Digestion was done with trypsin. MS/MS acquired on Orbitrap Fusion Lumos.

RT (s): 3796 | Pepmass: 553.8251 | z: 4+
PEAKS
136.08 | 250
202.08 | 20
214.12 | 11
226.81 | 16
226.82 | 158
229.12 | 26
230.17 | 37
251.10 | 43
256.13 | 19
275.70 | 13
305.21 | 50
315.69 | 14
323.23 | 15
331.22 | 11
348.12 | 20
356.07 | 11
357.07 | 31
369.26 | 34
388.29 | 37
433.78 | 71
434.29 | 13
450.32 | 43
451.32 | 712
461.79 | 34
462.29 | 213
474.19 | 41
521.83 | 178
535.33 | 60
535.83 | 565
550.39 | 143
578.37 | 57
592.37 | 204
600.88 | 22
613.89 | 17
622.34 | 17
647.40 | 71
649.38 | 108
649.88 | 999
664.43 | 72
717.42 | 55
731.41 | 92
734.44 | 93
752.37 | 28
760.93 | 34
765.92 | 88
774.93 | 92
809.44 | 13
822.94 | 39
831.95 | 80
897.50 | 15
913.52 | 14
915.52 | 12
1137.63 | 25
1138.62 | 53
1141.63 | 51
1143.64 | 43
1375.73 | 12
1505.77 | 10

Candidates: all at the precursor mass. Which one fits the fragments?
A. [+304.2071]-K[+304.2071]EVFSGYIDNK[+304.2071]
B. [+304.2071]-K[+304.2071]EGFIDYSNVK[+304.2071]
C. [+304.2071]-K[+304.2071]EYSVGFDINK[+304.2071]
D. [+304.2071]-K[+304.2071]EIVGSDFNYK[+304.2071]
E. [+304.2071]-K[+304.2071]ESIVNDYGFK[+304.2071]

B, sequence [+304.2071]-K[+304.2071]EGFIDYSNVK[+304.2071]. b and y ions matched to peaks: 3 for A, 13 for B, 3 for C, 3 for D and 3 for E.

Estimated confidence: confident
Fragment ions: 451.32 (y1) | 550.39 (y2) | 275.70 (y2 2+) | 664.43 (y3) | 369.26 (b1 2+) | 433.78 (b2 2+) | 462.29 (b3 2+) | 535.83 (b4 2+) | 592.37 (b5 2+) | 649.88 (b6 2+) | 731.41 (b7 2+) | 774.93 (b8 2+) | 831.95 (b9 2+) | 434.29 (y1-NH3) | 647.40 (y3-NH3) | 734.44 (y4-NH3) | 897.50 (y5-NH3) | 765.92 (b8-H2O 2+) | 822.94 (b9-H2O 2+) | 202.08 (internal SN) | 214.12 (internal NV) | 229.12 (internal ID) | 251.10 (internal YS) | 136.08 (imm. Y) | 305.21 (cleaved tag)